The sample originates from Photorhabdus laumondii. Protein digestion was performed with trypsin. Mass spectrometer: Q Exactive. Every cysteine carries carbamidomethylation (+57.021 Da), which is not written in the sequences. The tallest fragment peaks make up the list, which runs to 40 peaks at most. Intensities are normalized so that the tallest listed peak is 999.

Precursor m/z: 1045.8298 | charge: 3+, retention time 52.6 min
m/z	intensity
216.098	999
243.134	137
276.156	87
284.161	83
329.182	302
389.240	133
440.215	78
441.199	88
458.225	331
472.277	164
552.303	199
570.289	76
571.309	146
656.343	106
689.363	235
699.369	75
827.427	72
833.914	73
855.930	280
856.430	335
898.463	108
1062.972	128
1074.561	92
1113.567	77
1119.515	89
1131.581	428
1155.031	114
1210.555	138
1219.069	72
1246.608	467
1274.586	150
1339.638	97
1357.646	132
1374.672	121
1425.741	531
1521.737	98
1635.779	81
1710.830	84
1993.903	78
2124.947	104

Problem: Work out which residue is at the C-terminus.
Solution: K (lysine).

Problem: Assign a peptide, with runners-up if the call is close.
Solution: {"TNIELQQAIMNDENFQN(deam)GGTNIHYLEK": "99%"}

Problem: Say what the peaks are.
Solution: 216.098 (b2) | 243.134 (IE internal) | 276.156 (y2) | 329.182 (b3) | 389.240 (y3) | 440.215 (b4-H2O) | 441.199 (b4-NH3) | 458.225 (b4) | 552.303 (y4) | 571.309 (b5) | 689.363 (y5) | 699.369 (b6) | 827.427 (b7) | 898.463 (b8) | 1062.972 (y18^2+) | 1074.561 (y9) | 1113.567 (y10-H2O) | 1119.515 (y19^2+) | 1131.581 (y10) | 1155.031 (y20^2+) | 1210.555 (y21-NH3^2+) | 1219.069 (y21^2+) | 1246.608 (y11) | 1274.586 (y22-NH3^2+) | 1339.638 (y23^2+) | 1357.646 (y12-NH3) | 1374.672 (y12) | 1521.737 (y13) | 1635.779 (y14) | 1993.903 (y17) | 2124.947 (y18)

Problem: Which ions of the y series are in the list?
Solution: y2, y3, y4, y5, y9, y10, y11, y12, y13, y14, y17, y18, y19, y20, y21 and y23.

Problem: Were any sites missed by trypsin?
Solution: No, none.